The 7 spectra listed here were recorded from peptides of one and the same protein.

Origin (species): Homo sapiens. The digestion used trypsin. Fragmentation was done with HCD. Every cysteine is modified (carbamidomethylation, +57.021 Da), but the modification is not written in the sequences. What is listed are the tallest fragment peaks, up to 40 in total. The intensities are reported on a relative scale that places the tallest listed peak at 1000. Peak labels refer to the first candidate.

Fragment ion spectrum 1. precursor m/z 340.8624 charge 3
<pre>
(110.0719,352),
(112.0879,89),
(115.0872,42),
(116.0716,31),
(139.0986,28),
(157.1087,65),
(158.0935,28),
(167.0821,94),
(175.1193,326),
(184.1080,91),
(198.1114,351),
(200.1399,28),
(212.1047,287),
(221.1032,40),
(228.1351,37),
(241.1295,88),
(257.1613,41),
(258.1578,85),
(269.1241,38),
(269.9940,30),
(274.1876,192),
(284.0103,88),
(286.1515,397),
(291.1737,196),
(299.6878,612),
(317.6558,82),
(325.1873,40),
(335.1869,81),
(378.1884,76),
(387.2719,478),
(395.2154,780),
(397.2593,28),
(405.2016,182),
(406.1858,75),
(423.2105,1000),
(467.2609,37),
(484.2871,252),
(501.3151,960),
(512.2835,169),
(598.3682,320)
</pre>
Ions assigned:
- 175.1193: y1 +R
- 274.1876: y2 +V
- 387.2719: y3 +L
- 501.3151: y4 +N
- 598.3682: y5 +P
- 299.6878: y5^2
- 286.1515: b2 +RE
- 423.2105: b3 +H
- 317.6558: b5^2 +PN
- 157.1087: y1-18
- 158.0935: y1-17
- 257.1613: y2-17
- 484.2871: y4-17
- 291.1737: y5-17^2
- 269.1241: b2-17
- 405.2016: b3-18
- 406.1858: b3-17
- 258.1578: a2
- 395.2154: a3
- 335.1869: prec-17^3
- 184.1080: int. PN-28
- 200.1399: int. NL-28
- 212.1047: int. PN
- 228.1351: int. NL
- 325.1873: int. PNL
- 110.0719: H immonium
- 112.0879: R-17 immonium
Putative IDs:
1) REHPNLVR (confidence 99%)

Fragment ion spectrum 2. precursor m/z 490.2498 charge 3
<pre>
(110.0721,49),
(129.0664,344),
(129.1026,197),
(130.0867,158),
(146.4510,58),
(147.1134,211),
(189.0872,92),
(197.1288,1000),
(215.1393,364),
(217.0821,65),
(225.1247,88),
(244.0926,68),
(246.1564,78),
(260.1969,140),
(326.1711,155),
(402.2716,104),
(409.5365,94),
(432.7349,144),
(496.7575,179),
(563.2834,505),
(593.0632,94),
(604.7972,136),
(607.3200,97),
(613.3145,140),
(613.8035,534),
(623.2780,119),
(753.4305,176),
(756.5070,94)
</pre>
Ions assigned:
- 147.1134: y1 +K
- 260.1969: y2 +L
- 402.2716: y4 +AA
- 753.4305: y7 +HN[+0.9840]V
- 563.2834: y10^2 +DQE
- 613.8035: y11^2 +T
- 409.5365: y11^3
- 129.1026: y1-18
- 130.0867: y1-17
- 432.7349: y8-18^2
- 496.7575: y9-18^2
- 604.7972: y11-18^2
- 225.1247: b2-18
- 326.1711: b3-18
- 215.1393: a2
- 189.0872: int. TD-28
- 217.0821: int. TD
- 244.0926: int. DQ
- 110.0721: H immonium
Putative IDs:
1) EITDQEHN[+0.9840]VAALK (confidence 95%)

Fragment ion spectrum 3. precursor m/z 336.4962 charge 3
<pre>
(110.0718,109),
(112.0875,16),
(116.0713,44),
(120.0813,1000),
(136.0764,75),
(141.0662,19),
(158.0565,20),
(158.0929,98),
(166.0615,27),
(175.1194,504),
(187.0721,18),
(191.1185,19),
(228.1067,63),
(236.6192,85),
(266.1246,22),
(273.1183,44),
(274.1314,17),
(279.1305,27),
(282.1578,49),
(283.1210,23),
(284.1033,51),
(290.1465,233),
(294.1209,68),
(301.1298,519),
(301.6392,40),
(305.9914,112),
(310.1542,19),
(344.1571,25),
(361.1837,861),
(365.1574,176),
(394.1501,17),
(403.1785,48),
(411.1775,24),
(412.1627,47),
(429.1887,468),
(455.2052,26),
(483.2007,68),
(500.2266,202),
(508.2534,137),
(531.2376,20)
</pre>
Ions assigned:
- 175.1194: y1 +R
- 290.1465: y2 +D
- 361.1837: y3 +A
- 508.2534: y4 +F
- 301.1298: b2 +YH
- 429.1887: b3 +Q
- 500.2266: b4 +A
- 158.0929: y1-17
- 273.1183: y2-17
- 344.1571: y3-17
- 283.1210: b2-18
- 411.1775: b3-18
- 412.1627: b3-17
- 483.2007: b4-17
- 187.0721: int. AD
- 266.1246: int. HQ
- 110.0718: H immonium
- 112.0875: R-17 immonium
- 120.0813: F immonium
- 136.0764: Y immonium
Putative IDs:
1) YHQAFADR (confidence 99%)

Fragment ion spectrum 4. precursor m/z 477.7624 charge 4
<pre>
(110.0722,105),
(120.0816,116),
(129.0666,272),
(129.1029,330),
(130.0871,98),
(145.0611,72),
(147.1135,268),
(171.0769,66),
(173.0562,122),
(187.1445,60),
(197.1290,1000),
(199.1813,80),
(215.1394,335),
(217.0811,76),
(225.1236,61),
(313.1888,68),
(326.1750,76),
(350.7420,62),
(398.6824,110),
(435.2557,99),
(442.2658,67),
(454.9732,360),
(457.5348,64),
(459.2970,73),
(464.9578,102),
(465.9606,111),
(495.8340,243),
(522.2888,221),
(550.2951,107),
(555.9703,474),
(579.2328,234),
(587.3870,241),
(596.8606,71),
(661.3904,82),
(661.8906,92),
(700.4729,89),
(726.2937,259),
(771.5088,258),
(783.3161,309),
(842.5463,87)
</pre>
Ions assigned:
- 147.1135: y1 +K
- 459.2970: y4 +QAI
- 587.3870: y5 +K
- 700.4729: y6 +L
- 350.7420: y6^2
- 771.5088: y7 +A
- 842.5463: y8 +A
- 596.8606: y11^2 +HNV
- 661.3904: y12^2 +E
- 522.2888: y14^3 +DQ
- 555.9703: y15^3 +T
- 129.1029: y1-18
- 130.0871: y1-17
- 442.2658: y4-17
- 225.1236: b2-18
- 326.1750: b3-18
- 215.1394: a2
- 313.1888: int. QAI
- 110.0722: H immonium
- 661.8906: y12^2 isotope
Putative IDs:
1) EITDQEHNVAALKQAIK (confidence 99%)

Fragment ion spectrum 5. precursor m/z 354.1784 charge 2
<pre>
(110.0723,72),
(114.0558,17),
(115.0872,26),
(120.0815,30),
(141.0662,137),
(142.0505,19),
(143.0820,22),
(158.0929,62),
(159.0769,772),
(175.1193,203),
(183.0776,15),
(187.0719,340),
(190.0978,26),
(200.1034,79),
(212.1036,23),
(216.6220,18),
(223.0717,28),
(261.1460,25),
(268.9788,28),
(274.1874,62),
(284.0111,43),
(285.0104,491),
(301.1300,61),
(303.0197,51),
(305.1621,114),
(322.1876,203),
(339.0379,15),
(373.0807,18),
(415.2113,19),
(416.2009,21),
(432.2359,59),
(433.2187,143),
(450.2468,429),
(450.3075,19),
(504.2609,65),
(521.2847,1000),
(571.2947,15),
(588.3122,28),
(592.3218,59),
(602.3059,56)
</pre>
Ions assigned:
- 175.1193: y1 +R
- 322.1876: y2 +F
- 450.2468: y3 +Q
- 521.2847: y4 +A
- 261.1460: y4^2
- 592.3218: y5 +A
- 187.0719: b2 +DA
- 158.0929: y1-17
- 305.1621: y2-17
- 432.2359: y3-18
- 433.2187: y3-17
- 504.2609: y4-17
- 159.0769: a2
- 115.0872: int. AA-28
- 143.0820: int. AA
- 200.1034: int. AQ
- 120.0815: F immonium
Putative IDs:
1) DAAQFR (confidence 99%)

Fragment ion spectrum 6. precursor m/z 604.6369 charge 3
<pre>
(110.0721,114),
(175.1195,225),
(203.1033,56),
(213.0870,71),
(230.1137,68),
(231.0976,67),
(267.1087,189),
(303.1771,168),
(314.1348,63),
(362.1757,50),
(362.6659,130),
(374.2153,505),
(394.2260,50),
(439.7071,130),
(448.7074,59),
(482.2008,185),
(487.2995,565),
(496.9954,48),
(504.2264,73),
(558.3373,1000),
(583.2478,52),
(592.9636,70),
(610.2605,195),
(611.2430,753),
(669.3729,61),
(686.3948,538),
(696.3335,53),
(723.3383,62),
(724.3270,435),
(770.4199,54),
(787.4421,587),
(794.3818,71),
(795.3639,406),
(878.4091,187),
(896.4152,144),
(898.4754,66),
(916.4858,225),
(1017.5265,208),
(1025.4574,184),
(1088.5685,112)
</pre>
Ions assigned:
- 175.1195: y1 +R
- 303.1771: y2 +Q
- 374.2153: y3 +A
- 487.2995: y4 +L
- 558.3373: y5 +A
- 686.3948: y6 +Q
- 787.4421: y7 +T
- 394.2260: y7^2
- 916.4858: y8 +E
- 1017.5265: y9 +T
- 1088.5685: y10 +A
- 267.1087: b2 +HE
- 482.2008: b4 +SQ
- 611.2430: b5 +Q[+0.9840]
- 724.3270: b6 +L
- 362.6659: b6^2
- 795.3639: b7 +A
- 896.4152: b8 +T
- 448.7074: b8^2
- 1025.4574: b9 +E
- 669.3729: y6-17
- 770.4199: y7-17
- 898.4754: y8-18
- 878.4091: b8-18
- 439.7071: b8-18^2
- 504.2264: b9-18^2
- 583.2478: a5
- 696.3335: a6
- 203.1033: int. TE-28
- 213.0870: int. TE-18
- 230.1137: int. TQ
- 231.0976: int. TE
- 110.0721: H immonium
Putative IDs:
1) HESQQ[+0.9840]LATETQALAQR (confidence 90%)
2) HESQ[+0.9840]QLATETQALAQR (confidence 5%)
These differ only in where the modification sits.

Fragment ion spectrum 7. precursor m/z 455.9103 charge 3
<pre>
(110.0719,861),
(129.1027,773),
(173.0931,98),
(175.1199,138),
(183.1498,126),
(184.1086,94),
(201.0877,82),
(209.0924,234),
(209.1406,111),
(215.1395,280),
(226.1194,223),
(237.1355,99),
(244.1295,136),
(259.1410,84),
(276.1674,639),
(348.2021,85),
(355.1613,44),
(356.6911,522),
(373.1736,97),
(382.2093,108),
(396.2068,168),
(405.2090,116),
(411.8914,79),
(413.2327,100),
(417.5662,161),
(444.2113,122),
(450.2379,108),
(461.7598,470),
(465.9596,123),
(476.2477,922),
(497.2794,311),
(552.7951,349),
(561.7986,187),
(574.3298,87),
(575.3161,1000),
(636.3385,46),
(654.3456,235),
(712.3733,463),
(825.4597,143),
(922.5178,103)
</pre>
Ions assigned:
- 175.1199: y1 +R
- 276.1674: y2 +T
- 405.2090: y3 +Q[+0.9840]
- 476.2477: y4 +A
- 575.3161: y5 +V
- 712.3733: y6 +H
- 356.6911: y6^2
- 825.4597: y7 +L
- 413.2327: y7^2
- 922.5178: y8 +P
- 461.7598: y8^2
- 497.2794: y9^2 +A
- 561.7986: y10^2 +E
- 417.5662: y11^3 +K
- 244.1295: b2 +DK
- 373.1736: b3 +E
- 444.2113: b4 +A
- 654.3456: b6 +PL
- 396.2068: b7^2 +H
- 259.1410: y2-17
- 552.7951: y10-18^2
- 226.1194: b2-18
- 355.1613: b3-18
- 636.3385: b6-18
- 450.2379: prec-17^3
- 173.0931: int. EA-28
- 201.0877: int. EA
- 209.1406: int. HV-28
- 237.1355: int. HV
- 348.2021: int. PLH
- 110.0719: H immonium
Putative IDs:
1) DKEAPLHVAQ[+0.9840]TR (confidence 99%)

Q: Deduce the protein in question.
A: Tektin-4 (TEKT4, Q8WW24).

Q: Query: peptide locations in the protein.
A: YHQAFADR (52-59), HESQQLATETQALAQR (67-82), REHPNLVR (150-157), EITDQEHNVAALK (316-328), EITDQEHNVAALKQAIK (316-332), DKEAPLHVAQTR (333-344), DAAQFR (359-364).

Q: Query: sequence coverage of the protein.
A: 67 of 435 residues, which is 15%.